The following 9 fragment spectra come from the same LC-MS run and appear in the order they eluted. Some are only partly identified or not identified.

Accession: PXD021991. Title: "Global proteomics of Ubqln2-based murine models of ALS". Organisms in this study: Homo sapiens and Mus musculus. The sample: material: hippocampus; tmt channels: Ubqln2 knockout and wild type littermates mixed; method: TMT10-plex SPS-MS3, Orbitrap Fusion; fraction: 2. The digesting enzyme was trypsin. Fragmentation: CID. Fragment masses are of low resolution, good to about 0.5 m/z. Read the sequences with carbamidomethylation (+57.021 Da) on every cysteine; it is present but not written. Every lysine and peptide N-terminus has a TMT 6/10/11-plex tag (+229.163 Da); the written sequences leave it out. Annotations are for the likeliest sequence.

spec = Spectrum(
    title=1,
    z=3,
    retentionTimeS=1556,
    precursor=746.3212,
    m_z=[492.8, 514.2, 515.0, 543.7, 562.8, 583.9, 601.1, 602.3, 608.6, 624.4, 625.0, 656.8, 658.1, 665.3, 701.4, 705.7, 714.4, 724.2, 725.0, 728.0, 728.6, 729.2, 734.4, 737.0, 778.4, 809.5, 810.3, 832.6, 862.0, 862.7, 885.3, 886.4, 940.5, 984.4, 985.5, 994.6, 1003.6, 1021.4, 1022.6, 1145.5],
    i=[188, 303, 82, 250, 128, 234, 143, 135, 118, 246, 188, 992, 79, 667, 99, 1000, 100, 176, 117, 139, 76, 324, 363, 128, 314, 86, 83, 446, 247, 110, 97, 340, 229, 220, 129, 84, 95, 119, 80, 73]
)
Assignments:
* 514.2 = y5+
* 601.1 = y6+
* 1021.4 = y10+
* 885.3 = b5+
* 984.4 = b6+
* 701.4 = b10++
* 862.0 = b13++
* 809.5 = b12-H2O++
* 515.0 = y5+ M+1
* 985.5 = b6+ M+1
* 1022.6 = y10+ M+1
Leading candidate: SNCYMVCAGESM(ox)SPGQGR picked at isotope +1
Reliability: probable, 90%
Mods: oxidation on M12; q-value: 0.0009; Residues the ladder does not order: S1-M5, C7-A8, G9-E10, S11-M12, P14-R18

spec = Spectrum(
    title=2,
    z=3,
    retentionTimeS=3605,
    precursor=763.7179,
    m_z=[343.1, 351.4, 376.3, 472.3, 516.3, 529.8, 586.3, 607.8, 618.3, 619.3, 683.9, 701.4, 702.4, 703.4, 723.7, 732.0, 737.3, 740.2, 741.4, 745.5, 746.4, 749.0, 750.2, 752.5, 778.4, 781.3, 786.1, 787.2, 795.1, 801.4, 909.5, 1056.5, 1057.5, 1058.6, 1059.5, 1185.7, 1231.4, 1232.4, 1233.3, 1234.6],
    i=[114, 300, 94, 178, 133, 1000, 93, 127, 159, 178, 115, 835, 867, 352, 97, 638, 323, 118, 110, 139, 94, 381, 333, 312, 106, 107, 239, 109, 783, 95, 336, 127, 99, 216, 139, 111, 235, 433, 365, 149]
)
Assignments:
* 376.3 = y1+
* 701.4 = y4+
* 351.4 = y4++
* 618.3 = b3+
* 516.3 = b7++
* 1232.4 = b9+
* 745.5 = b11++
* 795.1 = b12++
* 472.3 = y2-H2O+
* 607.8 = b9-H2O++
* 786.1 = b12-H2O++
* 586.3 = y8++ or y3-H2O+
* 1233.3 = b9+ M+1
Leading candidate: DICIGN(deam)QSNPCVPNNK
Reliability: unlikely, 30%
Competing matches: DICIGNQSNPCVPN(deam)NK (unlikely, 15%); DICIGNQ(deam)SNPCVPNNK (unlikely, 15%); DICIGNQSNPCVPNN(deam)K (unlikely, 10%)

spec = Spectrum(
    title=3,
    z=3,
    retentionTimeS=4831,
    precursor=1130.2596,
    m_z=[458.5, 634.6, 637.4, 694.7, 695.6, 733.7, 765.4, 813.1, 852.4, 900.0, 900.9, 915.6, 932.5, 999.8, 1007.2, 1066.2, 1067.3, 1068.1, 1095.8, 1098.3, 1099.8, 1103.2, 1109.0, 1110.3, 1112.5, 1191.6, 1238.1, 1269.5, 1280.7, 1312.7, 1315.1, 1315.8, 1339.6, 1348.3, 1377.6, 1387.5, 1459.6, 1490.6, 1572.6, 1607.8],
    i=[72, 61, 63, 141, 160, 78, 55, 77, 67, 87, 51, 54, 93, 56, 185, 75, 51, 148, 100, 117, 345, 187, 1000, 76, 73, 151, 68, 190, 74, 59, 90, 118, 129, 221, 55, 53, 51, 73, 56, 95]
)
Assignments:
* 765.4 = y7+
* 852.4 = y8+
* 1191.6 = y11+
* 1377.6 = y13+
* 1459.6 = y24++
* 733.7 = b10++
* 900.0 = b12++
* 1099.8 = b16++
* 1269.5 = b19++
* 1312.7 = b20++
* 1348.3 = b21++
* 1607.8 = b26++
* 1339.6 = b21-H2O++ or b21-NH3++
Leading candidate: ANGNPKPTVQWM(ox)VNGEPLQ(deam)SAPPNPNR
Reliability: possible, 50%
Competing matches: ANGNPKPTVQWM(ox)VN(deam)GEPLQSAPPNPNR (unlikely, 10%); AN(deam)GNPKPTVQWM(ox)VNGEPLQSAPPNPNR (unlikely, 10%); ANGNPKPTVQWM(ox)VNGEPLQSAPPNPNR picked at isotope +1 (unlikely, 5%)

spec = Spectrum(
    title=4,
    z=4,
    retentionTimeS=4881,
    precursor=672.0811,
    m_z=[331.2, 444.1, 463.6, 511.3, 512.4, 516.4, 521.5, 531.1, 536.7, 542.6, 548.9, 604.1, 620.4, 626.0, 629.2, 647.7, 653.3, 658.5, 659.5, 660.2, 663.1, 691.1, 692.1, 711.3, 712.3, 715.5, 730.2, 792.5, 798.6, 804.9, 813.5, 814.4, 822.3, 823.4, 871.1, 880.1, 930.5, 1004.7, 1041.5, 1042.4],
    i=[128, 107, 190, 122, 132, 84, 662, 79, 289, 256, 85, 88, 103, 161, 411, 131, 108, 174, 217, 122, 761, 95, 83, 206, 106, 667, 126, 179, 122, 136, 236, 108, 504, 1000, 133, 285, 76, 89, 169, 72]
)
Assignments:
* 444.1 = y4+
* 604.1 = y5+
* 691.1 = y6+
* 792.5 = y7+
* 822.3 = y16++
* 880.1 = y17++
* 511.3 = b3+
* 711.3 = b5+
* 798.6 = b6+
* 1041.5 = b8+
* 521.5 = b8++
* 871.1 = y17-H2O++
* 712.3 = b5+ M+1
* 1042.4 = b8+ M+1
Leading candidate: APISLSQDPSPPLN(deam)GSTTSCGPDR picked at isotope +1
Reliability: probable, 90%
Mods: deamidation on N14; Protein's organism: Mus musculus; Residues the ladder does not order: A1-I3, S4-L5, P9-T17, G21-R24

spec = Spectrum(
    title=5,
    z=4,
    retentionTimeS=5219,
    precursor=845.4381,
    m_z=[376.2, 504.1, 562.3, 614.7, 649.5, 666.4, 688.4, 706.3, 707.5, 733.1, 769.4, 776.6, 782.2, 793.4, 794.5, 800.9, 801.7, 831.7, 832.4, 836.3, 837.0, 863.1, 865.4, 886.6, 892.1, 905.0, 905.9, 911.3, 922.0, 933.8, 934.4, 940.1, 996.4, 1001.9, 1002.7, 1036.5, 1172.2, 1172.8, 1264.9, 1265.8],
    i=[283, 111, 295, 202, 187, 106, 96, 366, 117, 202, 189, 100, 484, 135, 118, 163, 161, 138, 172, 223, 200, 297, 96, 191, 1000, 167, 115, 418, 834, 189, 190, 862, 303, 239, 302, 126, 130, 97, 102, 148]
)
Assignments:
* 376.2 = y1+
* 562.3 = y2+
* 706.3 = y4+
* 793.4 = y5+
* 1036.5 = y8+
* 769.4 = y13++
* 1002.7 = y17++
* 666.4 = b4+
* 504.1 = b7++
* 865.4 = b13++
* 922.0 = b14++
* 614.7 = b14+++
* 1172.2 = b19++
* 782.2 = b19+++
* 892.1 = b23+++
* 940.1 = b25+++
* 1001.9 = b26+++
* 688.4 = y4-H2O+
* 832.4 = y6-H2O+
* 800.9 = b12++ or b20+++
Leading candidate: VEAHPEN(deam)NRPIIQIPSSTEGEGSGSWK
Reliability: possible, 60%
Competing matches: VEAHPENN(deam)RPIIQIPSSTEGEGSGSWK (unlikely, 30%)
Protein's organism: Mus musculus

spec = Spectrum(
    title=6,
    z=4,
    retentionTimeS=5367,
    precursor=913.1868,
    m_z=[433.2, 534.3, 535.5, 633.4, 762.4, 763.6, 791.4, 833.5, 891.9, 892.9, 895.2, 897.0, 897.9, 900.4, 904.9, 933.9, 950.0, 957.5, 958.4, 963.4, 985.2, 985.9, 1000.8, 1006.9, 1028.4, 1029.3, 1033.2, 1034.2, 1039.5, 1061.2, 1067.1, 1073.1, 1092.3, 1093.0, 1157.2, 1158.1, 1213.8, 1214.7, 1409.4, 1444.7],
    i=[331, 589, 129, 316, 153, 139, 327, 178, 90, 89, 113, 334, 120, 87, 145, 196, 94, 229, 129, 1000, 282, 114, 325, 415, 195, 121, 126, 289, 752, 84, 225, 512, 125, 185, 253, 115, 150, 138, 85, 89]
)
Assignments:
* 433.2 = y2+
* 534.3 = y3+
* 633.4 = y4+
* 762.4 = y5+
* 833.5 = y6+
* 791.4 = b12++
* 891.9 = b14++
* 985.2 = b16++
* 1028.4 = b17++
* 1093.0 = b18++
* 1157.2 = b19++
* 1409.4 = b23++
* 1444.7 = b24++
Leading candidate: CTAGEILSHPWVSDDASQEN(deam)NM(ox)QAEVTGK
Reliability: unlikely, 35%
Competing matches: CTAGEILSHPWVSDDASQENN(deam)M(ox)QAEVTGK (unlikely, 20%); CTAGEILSHPWVSDDASQ(deam)ENNM(ox)QAEVTGK (unlikely, 15%); CTAGEILSHPWVSDDASQENNM(ox)Q(deam)AEVTGK (unlikely, 10%)

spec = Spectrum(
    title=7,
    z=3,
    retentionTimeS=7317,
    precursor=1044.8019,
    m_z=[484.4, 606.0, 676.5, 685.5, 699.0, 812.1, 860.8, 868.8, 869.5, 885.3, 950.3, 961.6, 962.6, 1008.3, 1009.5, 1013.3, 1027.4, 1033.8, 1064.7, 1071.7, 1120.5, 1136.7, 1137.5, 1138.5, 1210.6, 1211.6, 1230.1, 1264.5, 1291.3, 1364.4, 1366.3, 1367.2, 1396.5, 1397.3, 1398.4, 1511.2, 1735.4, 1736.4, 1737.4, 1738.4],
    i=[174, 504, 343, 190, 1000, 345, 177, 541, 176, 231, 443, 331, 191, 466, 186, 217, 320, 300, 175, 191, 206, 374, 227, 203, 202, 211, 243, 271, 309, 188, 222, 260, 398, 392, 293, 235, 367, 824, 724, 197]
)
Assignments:
* 868.8 = y14++
* 961.6 = y15++
* 1291.3 = y22++
* 1211.6 = b10+
* 812.1 = b13++
* 885.3 = b14++
* 950.3 = b15++
* 1136.7 = b18++
* 1366.3 = b22++
* 1264.5 = b20-NH3++ or b20-H2O++
Leading candidate: ANHGPGMAMN(deam)WPQFEDEEWSADLNR
Reliability: unlikely, 30%
Competing matches: ANHGPGMAMNWPQFEDEEWSADLN(deam)R (unlikely, 20%); ANHGPGMAMNWPQ(deam)FEDEEWSADLNR (unlikely, 15%); AN(deam)HGPGMAMNWPQFEDEEWSADLNR (unlikely, 15%)

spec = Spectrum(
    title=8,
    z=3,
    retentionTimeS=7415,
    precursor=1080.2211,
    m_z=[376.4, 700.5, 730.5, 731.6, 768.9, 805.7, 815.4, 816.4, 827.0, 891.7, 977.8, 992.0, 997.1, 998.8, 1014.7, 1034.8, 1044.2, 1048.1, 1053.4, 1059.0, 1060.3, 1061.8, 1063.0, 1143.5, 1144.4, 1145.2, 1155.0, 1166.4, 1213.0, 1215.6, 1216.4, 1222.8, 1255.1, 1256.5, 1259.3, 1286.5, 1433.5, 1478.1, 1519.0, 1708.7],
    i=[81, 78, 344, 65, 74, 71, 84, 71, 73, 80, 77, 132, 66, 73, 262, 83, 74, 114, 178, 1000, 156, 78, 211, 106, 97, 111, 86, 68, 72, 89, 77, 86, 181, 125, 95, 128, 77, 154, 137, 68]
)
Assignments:
* 376.4 = y1+
* 730.5 = y5+
* 1014.7 = y8+
* 1143.5 = y9+
* 1256.5 = y10+
* 1061.8 = y17++
* 700.5 = b4+
* 815.4 = b5+
* 1215.6 = b9+
* 1286.5 = b10+
* 1433.5 = b11+
* 1048.1 = b16++
* 1255.1 = b20++
* 731.6 = y5+ M+1
Leading candidate: DIIEDEDGVAM(ox)PHQWLEGNLPVSAK picked at isotope +1
Reliability: possible, 55%
Competing matches: DIIEDEDGVAM(ox)PHQ(deam)WLEGNLPVSAK (possible, 40%)

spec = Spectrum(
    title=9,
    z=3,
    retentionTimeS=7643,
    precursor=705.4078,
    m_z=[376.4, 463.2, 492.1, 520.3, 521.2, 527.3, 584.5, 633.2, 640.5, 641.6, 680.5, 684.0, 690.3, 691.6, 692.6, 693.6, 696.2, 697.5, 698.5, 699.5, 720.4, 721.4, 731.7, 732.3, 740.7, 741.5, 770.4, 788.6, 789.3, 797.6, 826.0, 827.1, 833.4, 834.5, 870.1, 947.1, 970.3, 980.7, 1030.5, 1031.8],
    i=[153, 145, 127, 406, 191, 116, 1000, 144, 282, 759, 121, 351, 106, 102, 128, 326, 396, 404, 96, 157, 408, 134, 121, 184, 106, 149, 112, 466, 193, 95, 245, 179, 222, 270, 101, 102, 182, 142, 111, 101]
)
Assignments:
* 463.2 = y2+
* 520.3 = y3+
* 720.4 = y5+
* 833.4 = y6+
* 1030.5 = b7+
* 584.5 = b8++
* 697.5 = b10++
* 740.7 = b11++
* 797.6 = b12++
* 826.0 = b13++
* 788.6 = b12-H2O++
* 521.2 = y3+ M+1
* 721.4 = y5+ M+1
Leading candidate: LIEDGCIHLISLGSK picked at isotope +1
Reliability: confident, 99%
Mods: only the fixed ones; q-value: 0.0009; Protein's organism: Mus musculus; Residues the ladder does not order: L1-I7, S14-K15